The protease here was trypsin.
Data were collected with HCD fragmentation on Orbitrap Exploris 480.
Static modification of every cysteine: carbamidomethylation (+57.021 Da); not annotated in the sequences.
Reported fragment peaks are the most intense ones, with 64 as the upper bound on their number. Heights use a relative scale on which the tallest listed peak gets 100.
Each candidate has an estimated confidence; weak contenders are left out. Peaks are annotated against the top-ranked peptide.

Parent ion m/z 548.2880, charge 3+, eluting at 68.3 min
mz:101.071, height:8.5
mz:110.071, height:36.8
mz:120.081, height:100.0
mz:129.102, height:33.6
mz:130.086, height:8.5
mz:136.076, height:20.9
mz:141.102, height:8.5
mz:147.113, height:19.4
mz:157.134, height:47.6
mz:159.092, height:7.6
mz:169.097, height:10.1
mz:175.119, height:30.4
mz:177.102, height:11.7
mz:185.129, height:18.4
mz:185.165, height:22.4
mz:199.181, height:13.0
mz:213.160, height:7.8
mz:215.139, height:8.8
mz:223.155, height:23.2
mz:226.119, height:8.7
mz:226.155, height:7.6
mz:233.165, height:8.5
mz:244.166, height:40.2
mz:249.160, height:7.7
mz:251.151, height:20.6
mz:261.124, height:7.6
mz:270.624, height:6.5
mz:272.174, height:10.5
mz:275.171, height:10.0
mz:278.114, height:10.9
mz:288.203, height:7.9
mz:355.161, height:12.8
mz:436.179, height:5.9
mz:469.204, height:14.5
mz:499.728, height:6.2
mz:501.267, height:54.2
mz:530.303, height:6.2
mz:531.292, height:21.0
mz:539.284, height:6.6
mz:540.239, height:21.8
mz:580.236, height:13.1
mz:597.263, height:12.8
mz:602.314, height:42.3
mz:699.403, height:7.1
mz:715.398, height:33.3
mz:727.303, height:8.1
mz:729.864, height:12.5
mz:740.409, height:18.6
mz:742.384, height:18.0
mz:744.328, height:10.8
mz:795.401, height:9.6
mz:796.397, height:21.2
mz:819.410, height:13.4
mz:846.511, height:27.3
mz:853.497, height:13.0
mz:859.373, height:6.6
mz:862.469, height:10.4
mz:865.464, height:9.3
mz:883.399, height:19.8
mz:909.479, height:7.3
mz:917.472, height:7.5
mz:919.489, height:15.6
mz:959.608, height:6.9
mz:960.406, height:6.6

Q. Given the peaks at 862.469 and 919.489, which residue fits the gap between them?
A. The two peaks differ by 57.020; this matches glycine (G), residue mass 57.021.

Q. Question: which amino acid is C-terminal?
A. Lysine, written K.

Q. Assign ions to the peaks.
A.
ion	m/z
y1 +K	147.11
y3 +GA	275.17
y5 +PE	501.27
y6 +T	602.31
y7 +L	715.40
y8 +F	862.47
y9 +G	919.49
y15^2+	729.86
b2 +AL	185.13
b6	539.28
y1-H2O	129.10
y1-NH3	130.09
a2	157.13
int PAG	226.12
int PAGE	355.16
int PAGEN	469.20
int PAGENA	540.24
immonium F	120.08

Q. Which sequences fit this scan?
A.
- ALPAGENAGFLTPEGAK	confident, 99%